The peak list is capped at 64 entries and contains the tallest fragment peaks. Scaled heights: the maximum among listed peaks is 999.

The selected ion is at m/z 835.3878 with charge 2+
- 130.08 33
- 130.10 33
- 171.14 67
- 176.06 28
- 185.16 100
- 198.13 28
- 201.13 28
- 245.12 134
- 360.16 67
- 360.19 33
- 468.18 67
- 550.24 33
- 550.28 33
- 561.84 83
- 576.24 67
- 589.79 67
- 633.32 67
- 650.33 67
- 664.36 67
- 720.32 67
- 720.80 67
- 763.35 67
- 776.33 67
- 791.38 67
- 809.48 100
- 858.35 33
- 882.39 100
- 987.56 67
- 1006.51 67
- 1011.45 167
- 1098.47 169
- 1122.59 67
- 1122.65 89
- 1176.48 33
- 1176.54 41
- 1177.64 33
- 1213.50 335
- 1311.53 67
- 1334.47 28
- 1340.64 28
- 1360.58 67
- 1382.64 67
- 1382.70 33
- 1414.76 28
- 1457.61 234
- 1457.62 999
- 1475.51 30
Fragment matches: 882.39 [y(8)+], 1011.45 [y(9)+], 1098.47 [y(10)+], 1213.50 [y(11)+], 1360.58 [y(12)+], 1457.62 [y(13)+], 720.32 [y(13)-H2O++], 720.80 [y(13)-NH3++], 185.16 [a(2)+], 360.16 [PFD internal]
Proposed peptides:
1. LVPFDSEDSNYGQAK (high)
Chemical formula: C73H108N18O27
Theoretical neutral mass: 1668.7631 Da
Error: -1.2 ppm
Share of listed intensity explained: 49%
Bonds covered: 6 of 14
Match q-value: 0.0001
Stretches of unproven order: L1-V2, D8-K15

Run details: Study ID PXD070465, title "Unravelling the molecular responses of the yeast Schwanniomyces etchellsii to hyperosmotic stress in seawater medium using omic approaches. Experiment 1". enzyme=trypsin. Measurements were performed with TripleTOF 6600+ as the instrument.